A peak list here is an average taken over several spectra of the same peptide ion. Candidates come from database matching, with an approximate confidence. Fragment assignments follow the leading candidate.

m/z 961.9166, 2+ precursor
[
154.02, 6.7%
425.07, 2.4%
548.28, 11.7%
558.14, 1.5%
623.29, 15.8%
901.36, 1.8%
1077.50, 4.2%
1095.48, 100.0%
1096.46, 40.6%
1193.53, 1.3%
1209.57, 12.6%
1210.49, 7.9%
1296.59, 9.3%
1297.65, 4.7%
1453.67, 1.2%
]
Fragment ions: 623.29 = y5; 901.36 = y7; 1095.48 = y9; 548.28 = y9(2+); 1209.57 = y10; 1296.59 = y11; 1077.50 = y9-H2O; 1453.67 = y13-NH3; 425.07 = a4; 1096.46 = y9 iso1; 1210.49 = y10 iso1; 1297.65 = y11 iso1
Ranked matches:
* SMSM[+15.9949]SSSNPPYDLTSFR (0.50)
* SM[+15.9949]SMSSSNPPYDLTSFR (0.40)
The doubt is over which residue is modified.

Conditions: The sample comes from Zea mays. Peptides were fragmented with HCD. Fragments were measured at unit resolution, so match them within 0.5 m/z.